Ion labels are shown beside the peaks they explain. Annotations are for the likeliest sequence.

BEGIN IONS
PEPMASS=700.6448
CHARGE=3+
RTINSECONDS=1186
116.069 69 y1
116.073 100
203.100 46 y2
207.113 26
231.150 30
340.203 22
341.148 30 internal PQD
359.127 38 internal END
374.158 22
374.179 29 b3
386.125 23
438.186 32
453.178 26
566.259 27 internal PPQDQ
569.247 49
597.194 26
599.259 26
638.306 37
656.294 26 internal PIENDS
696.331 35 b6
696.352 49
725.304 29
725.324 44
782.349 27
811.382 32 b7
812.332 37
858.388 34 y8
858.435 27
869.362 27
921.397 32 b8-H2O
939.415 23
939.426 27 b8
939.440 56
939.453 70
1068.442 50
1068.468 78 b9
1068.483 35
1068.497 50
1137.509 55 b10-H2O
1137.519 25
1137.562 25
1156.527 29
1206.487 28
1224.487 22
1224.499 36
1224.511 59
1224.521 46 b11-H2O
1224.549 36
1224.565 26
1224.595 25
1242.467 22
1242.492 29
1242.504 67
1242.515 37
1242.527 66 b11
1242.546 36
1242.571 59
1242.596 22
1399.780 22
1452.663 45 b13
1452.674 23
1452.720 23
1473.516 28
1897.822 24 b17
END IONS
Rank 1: FPEPPQDQESSPIENDSSP [0.99]
PTMs: none
Organism: Homo sapiens
Residues the ladder does not order: F1-E3, P4-Q6, P12-I13, E14-S17

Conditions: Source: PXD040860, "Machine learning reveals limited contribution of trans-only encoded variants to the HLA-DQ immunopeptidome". In terms of species, the sample is from Homo sapiens. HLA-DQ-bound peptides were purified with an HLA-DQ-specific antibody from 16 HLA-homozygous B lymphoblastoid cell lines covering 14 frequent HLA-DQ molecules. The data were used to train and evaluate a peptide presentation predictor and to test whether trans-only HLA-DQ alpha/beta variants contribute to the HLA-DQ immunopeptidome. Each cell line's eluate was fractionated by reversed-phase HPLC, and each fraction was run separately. Recorded for this sample: run type: fraction series; strain: IHW09031; material: HLA-homozygous B lymphoblastoid cells; medium: RPMI with 15% fetal bovine serum and sodium pyruvate; extract: HLA-DQ-bound peptides (SPVL3 antibody affinity eluate); fraction: RP-HPLC fraction 19. Proteolytic digestion was not part of the sample preparation. MS/MS acquired on TripleTOF 5600.